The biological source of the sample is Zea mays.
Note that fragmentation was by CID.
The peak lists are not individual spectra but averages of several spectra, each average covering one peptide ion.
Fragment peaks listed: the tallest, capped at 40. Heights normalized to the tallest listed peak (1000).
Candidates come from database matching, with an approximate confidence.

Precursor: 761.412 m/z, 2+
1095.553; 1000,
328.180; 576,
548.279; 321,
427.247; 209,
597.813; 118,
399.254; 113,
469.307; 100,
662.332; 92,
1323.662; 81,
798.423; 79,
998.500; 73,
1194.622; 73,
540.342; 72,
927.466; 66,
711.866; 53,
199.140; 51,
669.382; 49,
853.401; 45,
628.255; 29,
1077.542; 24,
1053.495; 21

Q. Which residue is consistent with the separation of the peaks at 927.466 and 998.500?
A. The spacing comes out at 71.034. That corresponds to alanine (A), residue mass 71.037.

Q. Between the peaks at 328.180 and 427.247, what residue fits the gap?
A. With a residue mass of 99.068, valine (V) matches the gap of 99.067.

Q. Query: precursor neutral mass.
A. With 1.00728 as the proton mass, (m/z − 1.00728) × 2 = 1520.809 Da.

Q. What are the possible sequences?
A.
1. VVEVPAEEEAPKPK 99%

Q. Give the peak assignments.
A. 199.140 [b2]; 328.180 [b3]; 399.254 [a4]; 427.247 [b4]; 469.307 [y4]; 540.342 [y5]; 548.279 [y10^2]; 597.813 [y11^2]; 662.332 [y12^2]; 669.382 [y6]; 711.866 [y13^2]; 798.423 [y7]; 927.466 [y8]; 998.500 [y9]; 1053.495 [b10]; 1077.542 [y10-H2O]; 1095.553 [y10]; 1194.622 [y11]; 1323.662 [y12]

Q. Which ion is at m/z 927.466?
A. The peak at m/z 927.466 is assigned to y8, which represents the last 8 residues (EEEAPKPK), charge 1+.